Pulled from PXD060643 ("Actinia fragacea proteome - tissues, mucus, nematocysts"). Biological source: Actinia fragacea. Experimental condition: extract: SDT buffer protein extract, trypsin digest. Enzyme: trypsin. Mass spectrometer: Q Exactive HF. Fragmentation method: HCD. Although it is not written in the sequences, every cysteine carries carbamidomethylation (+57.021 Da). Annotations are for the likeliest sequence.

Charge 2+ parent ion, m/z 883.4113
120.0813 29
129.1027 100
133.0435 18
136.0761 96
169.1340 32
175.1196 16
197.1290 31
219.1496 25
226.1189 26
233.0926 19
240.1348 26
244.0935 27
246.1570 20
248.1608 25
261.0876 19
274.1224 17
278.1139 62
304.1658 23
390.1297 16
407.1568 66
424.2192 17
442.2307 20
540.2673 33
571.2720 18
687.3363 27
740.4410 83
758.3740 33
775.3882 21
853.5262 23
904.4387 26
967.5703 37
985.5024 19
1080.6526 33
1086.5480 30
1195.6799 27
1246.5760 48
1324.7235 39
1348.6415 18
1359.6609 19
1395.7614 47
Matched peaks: 248.1608 -> y2 | 540.2673 -> y4 | 687.3363 -> y5 | 758.3740 -> y6 | 985.5024 -> y8 | 1086.5480 -> y9 | 1246.5760 -> y10 | 1359.6609 -> y11 | 278.1139 -> b2 | 407.1568 -> b3 | 129.1027 -> y1-H2O | 261.0876 -> b2-NH3 | 390.1297 -> b3-NH3 | 120.0813 -> F immonium | 133.0435 -> C(cam) immonium | 136.0761 -> Y immonium
Plausible peptides:
- YNELCTNIAFYETK | 99%
Mods: only the fixed ones | Theoretical neutral mass: 1764.8029 Da | Precursor error: +2.9 ppm | Observed mass: 1764.808 Da | Stretches of unproven order: Y1-N2, N7-I8, Y11-E12, T13-K14